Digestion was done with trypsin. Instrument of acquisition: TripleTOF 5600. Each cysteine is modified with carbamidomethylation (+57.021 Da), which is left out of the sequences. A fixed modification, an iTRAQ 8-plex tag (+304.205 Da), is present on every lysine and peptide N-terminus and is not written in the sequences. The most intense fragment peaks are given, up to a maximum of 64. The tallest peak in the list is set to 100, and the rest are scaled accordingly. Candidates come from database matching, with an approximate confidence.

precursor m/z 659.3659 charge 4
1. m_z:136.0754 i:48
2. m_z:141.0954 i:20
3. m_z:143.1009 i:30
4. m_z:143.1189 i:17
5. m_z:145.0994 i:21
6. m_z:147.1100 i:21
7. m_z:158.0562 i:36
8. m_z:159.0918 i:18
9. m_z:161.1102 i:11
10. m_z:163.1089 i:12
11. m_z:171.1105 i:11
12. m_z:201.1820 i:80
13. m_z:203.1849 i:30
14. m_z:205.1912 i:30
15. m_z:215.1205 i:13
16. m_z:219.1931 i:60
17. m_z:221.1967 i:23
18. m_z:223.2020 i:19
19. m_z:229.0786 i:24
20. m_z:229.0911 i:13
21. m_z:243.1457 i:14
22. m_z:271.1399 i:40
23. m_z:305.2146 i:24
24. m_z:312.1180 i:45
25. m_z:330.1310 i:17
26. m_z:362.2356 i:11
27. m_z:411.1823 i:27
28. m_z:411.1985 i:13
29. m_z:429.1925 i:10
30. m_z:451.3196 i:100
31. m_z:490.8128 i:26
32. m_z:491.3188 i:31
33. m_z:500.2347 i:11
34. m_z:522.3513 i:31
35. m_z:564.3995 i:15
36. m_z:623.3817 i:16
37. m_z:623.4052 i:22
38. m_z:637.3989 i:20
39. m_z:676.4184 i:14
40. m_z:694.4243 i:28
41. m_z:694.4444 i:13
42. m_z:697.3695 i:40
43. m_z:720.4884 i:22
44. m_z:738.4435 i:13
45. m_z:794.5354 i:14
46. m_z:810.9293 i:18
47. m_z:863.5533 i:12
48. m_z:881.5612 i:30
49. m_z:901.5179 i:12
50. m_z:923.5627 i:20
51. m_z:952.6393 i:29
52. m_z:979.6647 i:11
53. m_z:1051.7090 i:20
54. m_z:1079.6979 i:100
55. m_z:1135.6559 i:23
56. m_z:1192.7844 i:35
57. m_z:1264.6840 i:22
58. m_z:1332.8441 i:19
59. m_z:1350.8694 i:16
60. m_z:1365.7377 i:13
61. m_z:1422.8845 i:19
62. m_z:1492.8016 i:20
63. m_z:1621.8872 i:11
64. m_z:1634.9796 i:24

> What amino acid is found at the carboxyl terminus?
K = lysine.

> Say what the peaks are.
y1	451.32
y2	637.40
y3	738.44
y4	901.52
b1	362.24
b2	794.54
b3	923.56
b5	1135.66
b6	1264.68
b7 2+	697.37
b8	1492.80
b9 2+	810.93
Y immonium	136.08
W immonium	159.09
whole tag	305.21

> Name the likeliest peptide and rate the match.
GKEPDEEVQIYTWK (confident)

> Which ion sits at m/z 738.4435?
At m/z 738.4435: y3, corresponding to the last 3 residues (TWK), charge 1+.